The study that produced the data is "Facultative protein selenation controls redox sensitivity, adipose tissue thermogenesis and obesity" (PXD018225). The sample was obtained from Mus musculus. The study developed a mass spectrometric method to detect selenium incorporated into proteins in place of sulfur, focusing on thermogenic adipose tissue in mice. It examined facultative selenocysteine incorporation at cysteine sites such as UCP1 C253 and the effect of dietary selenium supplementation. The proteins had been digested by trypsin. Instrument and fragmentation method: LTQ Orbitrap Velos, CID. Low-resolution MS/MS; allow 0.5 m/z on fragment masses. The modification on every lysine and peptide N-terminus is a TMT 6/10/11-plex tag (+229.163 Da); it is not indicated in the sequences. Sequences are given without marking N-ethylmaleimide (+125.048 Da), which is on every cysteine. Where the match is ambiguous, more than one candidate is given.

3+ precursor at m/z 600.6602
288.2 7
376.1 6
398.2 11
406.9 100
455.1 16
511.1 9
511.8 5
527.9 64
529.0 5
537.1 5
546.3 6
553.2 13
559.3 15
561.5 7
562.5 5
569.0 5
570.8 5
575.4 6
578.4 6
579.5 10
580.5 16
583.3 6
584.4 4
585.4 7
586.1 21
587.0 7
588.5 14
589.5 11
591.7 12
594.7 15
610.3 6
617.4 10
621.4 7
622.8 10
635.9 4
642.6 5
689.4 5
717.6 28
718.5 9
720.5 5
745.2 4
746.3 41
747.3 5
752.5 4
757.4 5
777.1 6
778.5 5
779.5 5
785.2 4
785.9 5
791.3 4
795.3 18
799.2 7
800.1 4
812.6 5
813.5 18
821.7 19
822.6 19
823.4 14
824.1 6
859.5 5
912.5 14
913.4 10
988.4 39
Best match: GGTTAELEPRPTWR
Confidence: very strong, 99%
Could also be: none
Mods: only the fixed ones; Monoisotopic mass: 1798.9529 Da; Cleavages seen: 8 of 13; Neutral mass: 1798.959 Da
Fragment assignments: y6^2 = 406.9, y8^2 = 527.9, b6 = 746.3, b8 = 988.4, y6-17 = 795.3, b13^2 = 813.5, parent-18^3 = 594.7, y4 = 559.3, b5 = 617.4, b10^2 = 621.4, b4 = 546.3, b7 = 859.5, y13^2 = 757.4, b6 13C = 747.3